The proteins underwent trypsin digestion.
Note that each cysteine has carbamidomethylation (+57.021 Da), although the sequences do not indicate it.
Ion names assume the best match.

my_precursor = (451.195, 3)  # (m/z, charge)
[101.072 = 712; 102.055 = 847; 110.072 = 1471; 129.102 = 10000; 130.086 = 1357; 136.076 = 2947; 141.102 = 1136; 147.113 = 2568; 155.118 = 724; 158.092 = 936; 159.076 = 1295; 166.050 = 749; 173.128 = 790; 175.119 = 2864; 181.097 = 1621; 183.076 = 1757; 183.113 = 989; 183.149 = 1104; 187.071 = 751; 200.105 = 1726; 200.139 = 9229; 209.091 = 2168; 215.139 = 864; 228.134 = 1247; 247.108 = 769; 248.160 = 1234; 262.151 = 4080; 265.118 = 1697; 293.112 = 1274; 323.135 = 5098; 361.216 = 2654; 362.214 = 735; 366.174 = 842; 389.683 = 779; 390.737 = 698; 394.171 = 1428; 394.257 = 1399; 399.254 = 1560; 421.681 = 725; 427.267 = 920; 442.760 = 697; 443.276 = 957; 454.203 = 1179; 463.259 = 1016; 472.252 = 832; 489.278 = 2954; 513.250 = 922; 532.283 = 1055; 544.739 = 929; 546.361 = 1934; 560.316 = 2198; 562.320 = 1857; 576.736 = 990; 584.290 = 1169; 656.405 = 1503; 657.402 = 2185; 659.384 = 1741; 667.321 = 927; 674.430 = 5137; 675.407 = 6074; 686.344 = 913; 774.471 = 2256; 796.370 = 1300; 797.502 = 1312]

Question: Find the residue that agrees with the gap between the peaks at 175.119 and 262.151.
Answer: The gap equals 87.032 and corresponds to serine (S), which has a residue mass of 87.032.

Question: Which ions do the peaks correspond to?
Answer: 175.119 = y1 +R, 262.151 = y2 +S, 513.250 = y4 +NH, 584.290 = y5 +A, 576.736 = y9^2+, 200.105 = b2 +AQ, 158.092 = y1-17, 796.370 = y7-64, 421.681 = y7-18^2+, 544.739 = y9-64^2+, 183.076 = b2-17, 101.072 = immonium Q, 102.055 = immonium E, 110.072 = immonium H, 136.076 = immonium Y

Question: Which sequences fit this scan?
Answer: AQYEEM(+15.99)ANHSR (almost certain)

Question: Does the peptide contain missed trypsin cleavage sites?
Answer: The peptide contains none.

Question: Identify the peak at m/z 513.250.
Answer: m/z 513.250 is labelled y4, which refers to the last 4 residues (NHSR), charge 1+.

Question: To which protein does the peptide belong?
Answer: Keratin, type II cytoskeletal 7 (Krt7, Q9DCV7), residues 260 to 270.

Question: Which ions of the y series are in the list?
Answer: y1, y2, y4, y5 and y9.